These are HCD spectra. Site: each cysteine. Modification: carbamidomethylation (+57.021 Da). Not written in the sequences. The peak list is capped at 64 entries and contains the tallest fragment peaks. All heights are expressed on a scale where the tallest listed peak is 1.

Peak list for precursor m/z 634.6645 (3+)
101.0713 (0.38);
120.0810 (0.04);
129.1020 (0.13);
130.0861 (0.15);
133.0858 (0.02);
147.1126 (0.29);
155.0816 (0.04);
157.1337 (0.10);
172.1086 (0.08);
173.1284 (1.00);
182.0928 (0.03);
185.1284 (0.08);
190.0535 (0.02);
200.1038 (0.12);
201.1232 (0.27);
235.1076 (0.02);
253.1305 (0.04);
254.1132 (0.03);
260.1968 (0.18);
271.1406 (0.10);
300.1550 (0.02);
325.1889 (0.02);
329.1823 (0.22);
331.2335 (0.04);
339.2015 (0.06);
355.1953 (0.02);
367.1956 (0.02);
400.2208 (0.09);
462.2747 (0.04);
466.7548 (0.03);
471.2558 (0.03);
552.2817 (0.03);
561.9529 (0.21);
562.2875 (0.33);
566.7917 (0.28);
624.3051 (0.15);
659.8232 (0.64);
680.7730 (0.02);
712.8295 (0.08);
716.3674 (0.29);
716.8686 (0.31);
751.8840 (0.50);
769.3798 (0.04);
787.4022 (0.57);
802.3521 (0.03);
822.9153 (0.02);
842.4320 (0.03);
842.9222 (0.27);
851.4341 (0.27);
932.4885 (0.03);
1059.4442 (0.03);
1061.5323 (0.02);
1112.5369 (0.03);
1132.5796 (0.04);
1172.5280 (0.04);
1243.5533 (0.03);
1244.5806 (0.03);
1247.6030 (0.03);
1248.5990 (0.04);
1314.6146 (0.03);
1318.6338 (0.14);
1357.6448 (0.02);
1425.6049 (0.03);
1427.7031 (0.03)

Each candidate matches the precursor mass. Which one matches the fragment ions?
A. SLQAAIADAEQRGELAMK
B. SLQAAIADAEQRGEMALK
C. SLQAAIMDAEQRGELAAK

B

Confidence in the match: 0.99
Peak identities: imm Q 101.0713 | y1-H2O 129.1020 | y1-NH3 130.0861 | y1 147.1126 | internal AI-CO 157.1337 | internal QA-CO 172.1086 | a2 173.1284 | internal AI 185.1284 | internal QA 200.1038 | b2 201.1232 | y2 260.1968 | internal QAA 271.1406 | internal IAD 300.1550 | b3 329.1823 | y3 331.2335 | b4 400.2208 | y4 462.2747 | y8++ 466.7548 | b5 471.2558 | y10++ 566.7917 | y11++ 624.3051 | y12++ 659.8232 | y13++ 716.3674 | y13++ iso1 716.8686 | y14++ 751.8840 | y15++ 787.4022 | y16-H2O++ 842.4320 | y16-NH3++ 842.9222 | y16++ 851.4341 | y8 932.4885 | y9 1061.5323 | y10 1132.5796 | y11 1247.6030 | y11 iso1 1248.5990 | y12 1318.6338